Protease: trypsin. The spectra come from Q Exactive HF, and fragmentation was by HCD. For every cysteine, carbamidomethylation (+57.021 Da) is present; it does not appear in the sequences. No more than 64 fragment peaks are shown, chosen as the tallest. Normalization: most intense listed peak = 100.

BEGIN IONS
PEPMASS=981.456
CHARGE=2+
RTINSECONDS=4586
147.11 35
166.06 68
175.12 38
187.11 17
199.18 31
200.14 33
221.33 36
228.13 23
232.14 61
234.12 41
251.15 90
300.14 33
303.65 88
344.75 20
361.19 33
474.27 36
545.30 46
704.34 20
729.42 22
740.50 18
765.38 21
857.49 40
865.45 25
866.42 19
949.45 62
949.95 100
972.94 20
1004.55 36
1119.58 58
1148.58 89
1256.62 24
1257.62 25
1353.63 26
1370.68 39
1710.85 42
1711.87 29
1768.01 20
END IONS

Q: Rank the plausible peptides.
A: SM[Oxidation]DELNHDFQALALEGR
Conf.: near certain
Other contenders: none

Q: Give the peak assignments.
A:
ion	m/z
y1	175.12
y2	232.14
y3	361.19
y4	474.27
y5	545.30
y7	729.42
y8	857.49
y9	1004.55
y10	1119.58
y11	1256.62
y12	1370.68
y12-NH3	1353.63
precursor-CH4SO^2	949.45
precursor-NH3^2	972.94
precursor-CH4SO^2 iso1	949.95
y11 iso1	1257.62

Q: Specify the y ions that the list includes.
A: y1, y2, y3, y4, y5, y7, y8, y9, y10, y11 and y12.

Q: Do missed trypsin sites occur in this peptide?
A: No, none.

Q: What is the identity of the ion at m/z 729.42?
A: The peak at m/z 729.42 comes from y7, that is, the last 7 residues (ALALEGR), charge 1+.